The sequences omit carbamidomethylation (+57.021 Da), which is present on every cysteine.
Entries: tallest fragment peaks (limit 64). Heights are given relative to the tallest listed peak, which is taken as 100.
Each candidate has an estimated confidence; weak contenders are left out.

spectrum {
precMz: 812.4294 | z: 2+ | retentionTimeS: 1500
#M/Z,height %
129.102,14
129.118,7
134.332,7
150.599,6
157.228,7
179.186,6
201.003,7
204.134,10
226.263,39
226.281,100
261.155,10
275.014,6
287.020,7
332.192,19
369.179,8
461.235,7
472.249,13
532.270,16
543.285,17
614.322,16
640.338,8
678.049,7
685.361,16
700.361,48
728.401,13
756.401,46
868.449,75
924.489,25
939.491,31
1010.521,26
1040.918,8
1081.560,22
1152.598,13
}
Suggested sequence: KSGGAAAAAAPAPAAEAGGK
Estimated probability: 99%
Also possible: none
PTMs: none; Error: +4.1 ppm; Matched intensity: 66%; Measured neutral mass: 1622.844 Da
Peak assignments:
* 868.449 = y10
* 700.361 = y8
* 756.401 = b10
* 939.491 = y11
* 1010.521 = y12
* 924.489 = b12
* 1081.560 = y13
* 332.192 = y4
* 543.285 = b7
* 532.270 = y6
* 614.322 = b8
* 685.361 = b9
* 129.102 = y1-18
* 472.249 = b6
* 728.401 = a10
* 1152.598 = y14
* 204.134 = y2
* 261.155 = y3
* 461.235 = y5

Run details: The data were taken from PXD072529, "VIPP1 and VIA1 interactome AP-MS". Species in the dataset: Synechocystis sp. PCC 6803 and Chlamydomonas reinhardtii. Sample conditions: extract: co-immunoprecipitation eluate, in-gel trypsin digest. Digestion of the proteins employed trypsin. Which fragmentation method? HCD.